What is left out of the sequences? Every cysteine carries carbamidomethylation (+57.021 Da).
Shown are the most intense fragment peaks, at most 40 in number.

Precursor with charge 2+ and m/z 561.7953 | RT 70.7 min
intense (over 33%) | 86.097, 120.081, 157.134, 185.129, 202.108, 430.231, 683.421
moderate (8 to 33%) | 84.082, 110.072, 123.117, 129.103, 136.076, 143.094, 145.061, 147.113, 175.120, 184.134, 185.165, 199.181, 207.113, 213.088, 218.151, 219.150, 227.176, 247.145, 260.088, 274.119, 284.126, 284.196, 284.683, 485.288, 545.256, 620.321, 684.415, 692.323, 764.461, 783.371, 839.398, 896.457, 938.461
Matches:
1. AIVFFDPDAK [99%]
Modified residues: none
Molecular formula: C54H79N11O15
Monoisotopic mass: 1121.5757 Da
Backbone bonds with an ion: 7 of 9
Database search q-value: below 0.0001
Species: Mus musculus
Observed mass: 1121.576 Da
Order taken from the database: A1-I2, P7-D8
Labelled peaks: 157.134 is a2 | 86.097 is immonium L/I | 430.231 is y4 | 185.129 is b2 | 120.081 is immonium F | 218.151 is y2 | 692.323 is y6 | 219.150 is internal-VF-CO | 129.103 is y1-H2O | 839.398 is y7 | 284.196 is b3 | 147.113 is y1 | 84.082 is immonium K-NH3 | 213.088 is internal-DP | 938.461 is y8 | 247.145 is internal-VF | 545.256 is y5 | 284.126 is internal-PDA

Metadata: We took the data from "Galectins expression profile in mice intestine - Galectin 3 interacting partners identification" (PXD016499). Species: Mus musculus. Conditions of this sample: strain: C57BL/6; material: jejunum enterocytes. Protease used: trypsin. Fragment ions were generated by HCD.